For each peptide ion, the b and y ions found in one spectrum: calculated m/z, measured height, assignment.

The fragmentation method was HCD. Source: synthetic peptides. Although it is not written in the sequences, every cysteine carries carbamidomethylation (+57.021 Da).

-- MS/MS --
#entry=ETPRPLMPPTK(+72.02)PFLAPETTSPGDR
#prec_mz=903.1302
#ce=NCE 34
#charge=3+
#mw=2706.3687
# m/z,I,annotation
959.443,100.0,y9
175.119,83.3,y1
1387.685,44.4,y13
825.429,32.1,b7
1143.564,27.9,y11
1030.480,21.3,y10
1120.582,20.9,b10
632.300,20.7,y6
444.220,16.4,y4
733.348,15.7,y7

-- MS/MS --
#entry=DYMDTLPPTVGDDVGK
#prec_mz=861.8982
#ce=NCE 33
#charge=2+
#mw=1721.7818
# m/z,I,annotation
984.500,100.0,y10
279.098,16.9,b2
887.447,9.8,y9
410.138,8.6,b3
626.213,6.9,b5
590.278,6.9,y6
1097.584,6.8,y11
689.346,6.3,y7
492.753,6.2,y10++
790.394,4.9,y8
147.113,4.8,y1
204.134,3.1,y2
1313.658,2.5,y13
1198.631,2.3,y12
303.203,2.2,y3
418.230,1.5,y4

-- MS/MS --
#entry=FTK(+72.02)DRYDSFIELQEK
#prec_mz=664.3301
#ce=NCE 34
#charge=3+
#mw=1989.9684
# m/z,I,annotation
871.933,100.0,y13++
646.341,91.5,y5
147.113,84.1,y1
759.425,68.8,y6
922.457,58.2,y14++
517.298,56.0,y4
276.155,54.8,y2
1232.558,46.9,b9
1085.490,43.2,b8
404.214,37.6,y3
249.123,32.1,b2
771.875,26.5,y12++
993.525,15.7,y8

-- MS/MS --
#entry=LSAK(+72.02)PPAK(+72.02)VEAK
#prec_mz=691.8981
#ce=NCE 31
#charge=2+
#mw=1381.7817
# m/z,I,annotation
911.520,100.0,y8
456.263,15.8,y8++
814.467,11.4,y7
201.123,11.3,b2
272.160,9.6,b3
472.277,8.9,b4
218.150,3.3,y2
147.113,3.2,y1
1111.636,3.0,y9
446.261,2.5,y4
556.322,2.1,y9++
646.377,1.9,y5
369.213,1.9,b7++
1182.673,1.8,y10
717.414,1.7,y6
347.193,1.4,y3
407.737,1.1,y7++
737.419,1.0,b7
569.329,0.8,b5
469.271,0.5,b8++
666.382,0.4,b6
1269.705,0.1,y11
1036.604,0.1,b9
591.840,0.1,y10++
1165.646,0.1,b10

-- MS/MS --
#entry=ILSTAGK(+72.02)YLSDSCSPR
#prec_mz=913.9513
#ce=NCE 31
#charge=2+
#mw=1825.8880
# m/z,I,annotation
227.175,100.0,b2
272.172,42.4,y2
1341.610,38.3,y11
175.119,35.0,y1
359.204,28.4,y3
314.207,26.4,b3
743.430,16.7,b7
486.292,12.8,b5
642.798,11.5,y10++
906.493,8.8,b8
543.314,7.8,b6
415.255,5.4,b4
1713.811,3.7,y15
671.309,3.5,y11++
1019.577,2.7,b9
757.351,2.0,y13++
721.293,1.9,y6
800.867,1.9,y14++
519.234,1.6,y4
510.292,1.6,b9++
1513.695,1.3,y13
826.895,1.0,b15++
1106.609,0.8,b10
921.409,0.7,y8

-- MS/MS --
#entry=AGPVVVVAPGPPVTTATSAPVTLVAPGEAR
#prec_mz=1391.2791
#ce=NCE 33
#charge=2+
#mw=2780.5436
# m/z,I,annotation
523.324,100.0,b6
424.255,81.7,b5
1109.631,65.3,y11
529.273,63.3,y5
325.187,53.4,b4
968.031,46.0,y20++
600.310,41.6,y6
622.392,41.6,b7
1045.068,39.6,y22++
226.119,37.5,b3
693.429,36.0,b8
1267.700,24.8,y13
1439.785,21.5,y15
1368.748,19.8,y14
699.378,19.0,y7
1935.055,18.1,y20
1641.881,16.1,y17
175.119,14.1,y1
913.510,14.1,y9
246.156,14.0,y2
1838.002,12.1,y19
1180.668,11.8,y12
1080.587,10.5,y23++

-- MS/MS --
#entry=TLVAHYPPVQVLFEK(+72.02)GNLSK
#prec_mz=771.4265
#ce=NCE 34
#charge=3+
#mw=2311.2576
# m/z,I,annotation
215.139,100.0,b2
994.520,76.7,y8
685.367,58.9,b6
1107.604,56.3,y9
147.113,44.8,y1
978.541,44.4,b9
847.452,38.0,y7
518.293,35.2,y5
1106.599,33.7,b10
1206.673,25.7,y10
718.409,22.4,y6
1205.668,20.3,b11
440.240,20.1,b8++
314.207,17.9,b3
347.229,17.5,y3
553.803,16.2,b10++
234.145,14.6,y2

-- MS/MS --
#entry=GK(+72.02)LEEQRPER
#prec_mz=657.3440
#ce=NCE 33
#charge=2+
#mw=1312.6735
# m/z,I,annotation
258.145,100.0,b2
175.119,70.2,y1
401.214,67.3,y3
343.191,62.3,y5++
1139.569,50.7,b9
407.712,39.8,y6++
913.474,39.3,b7
371.229,27.9,b3
685.374,17.1,y5
528.775,13.4,y8++
1056.543,11.2,y8
500.271,9.7,b4
943.459,8.8,y7
629.314,8.3,b5
814.417,6.4,y6
557.315,5.1,y4
628.833,4.9,y9++
472.233,4.1,y7++
1010.527,2.4,b8
304.162,1.1,y2

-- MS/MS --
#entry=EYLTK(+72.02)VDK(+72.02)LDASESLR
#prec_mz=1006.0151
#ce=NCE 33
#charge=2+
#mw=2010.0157
# m/z,I,annotation
1205.601,100.0,y10
1304.669,83.5,y11
777.374,46.6,y7
662.347,42.9,y6
1090.574,36.7,y9
293.113,36.2,b2
890.458,30.9,y8
1504.785,29.0,y12
1605.833,22.2,y13
175.119,20.5,y1
375.235,14.7,y3
591.310,13.3,y5
406.197,5.9,b3
504.278,5.6,y4
507.245,4.7,b4
707.361,4.6,b5
288.203,4.4,y2
1718.917,3.5,y14
806.429,2.5,b6

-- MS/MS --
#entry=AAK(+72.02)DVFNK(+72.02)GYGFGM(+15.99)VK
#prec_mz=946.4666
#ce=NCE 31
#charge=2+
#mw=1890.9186
# m/z,I,annotation
343.198,100.0,b3
458.225,86.9,b4
874.413,61.9,y8
654.328,55.0,y6
1074.529,40.5,y9
875.429,39.7,y14++
450.238,39.5,y4
1335.640,33.9,y11
147.113,31.9,y1
557.293,29.0,b5
1188.572,26.6,y10
704.361,22.6,b6
246.181,19.8,y2
597.307,19.1,y5
393.217,14.7,y3
1549.736,12.8,y13
143.081,11.5,b2
818.404,9.7,b7
1075.542,9.1,b9
817.391,9.1,y7
1018.520,7.0,b8
1434.709,6.2,y12
668.324,1.0,y11++
1442.695,0.9,b12
1238.605,0.4,b10